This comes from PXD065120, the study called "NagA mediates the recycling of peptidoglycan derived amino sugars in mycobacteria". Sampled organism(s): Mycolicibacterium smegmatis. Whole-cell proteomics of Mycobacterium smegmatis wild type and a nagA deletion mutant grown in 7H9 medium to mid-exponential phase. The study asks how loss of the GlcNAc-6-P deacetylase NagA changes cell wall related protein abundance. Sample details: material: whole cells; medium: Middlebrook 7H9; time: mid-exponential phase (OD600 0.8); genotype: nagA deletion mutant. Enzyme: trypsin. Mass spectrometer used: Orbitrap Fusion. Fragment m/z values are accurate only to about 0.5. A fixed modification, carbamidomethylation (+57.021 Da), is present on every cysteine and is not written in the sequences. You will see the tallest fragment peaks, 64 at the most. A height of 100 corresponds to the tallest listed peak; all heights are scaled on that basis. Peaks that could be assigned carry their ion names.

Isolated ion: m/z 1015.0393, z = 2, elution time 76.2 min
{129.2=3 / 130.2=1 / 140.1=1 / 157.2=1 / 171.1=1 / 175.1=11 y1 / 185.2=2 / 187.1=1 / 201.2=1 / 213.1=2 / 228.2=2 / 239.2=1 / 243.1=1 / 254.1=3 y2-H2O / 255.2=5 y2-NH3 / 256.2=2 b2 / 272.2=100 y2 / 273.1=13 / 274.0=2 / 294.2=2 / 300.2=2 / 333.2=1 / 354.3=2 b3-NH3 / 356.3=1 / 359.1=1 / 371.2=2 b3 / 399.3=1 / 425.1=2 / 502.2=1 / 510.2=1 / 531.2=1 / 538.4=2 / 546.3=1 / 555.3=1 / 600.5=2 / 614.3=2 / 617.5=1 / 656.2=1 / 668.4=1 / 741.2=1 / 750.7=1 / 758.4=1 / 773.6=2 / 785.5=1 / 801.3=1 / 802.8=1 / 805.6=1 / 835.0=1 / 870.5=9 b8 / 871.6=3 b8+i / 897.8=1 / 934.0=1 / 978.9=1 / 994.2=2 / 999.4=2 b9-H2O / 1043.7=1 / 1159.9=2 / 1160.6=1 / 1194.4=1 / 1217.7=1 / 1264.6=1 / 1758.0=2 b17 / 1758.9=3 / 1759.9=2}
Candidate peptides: {"VRDIALSDFVTAPVGTDPR": 0.99}
Mods: none | Molecular formula: C89H145N25O29 | Calculated mass: 2028.0640 Da | Precursor mass error: +0.0 ppm | Share of listed intensity explained: 61% | Bonds covered: 5 of 18 | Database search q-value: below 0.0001 | From protein: GMP reductase (guaB1, A0QYE8) | Location: 149-167 | Species: Mycolicibacterium smegmatis | Neutral mass: 2028.064 Da | Order not shown by the fragments: V1-R2, I4-D8, F9-D17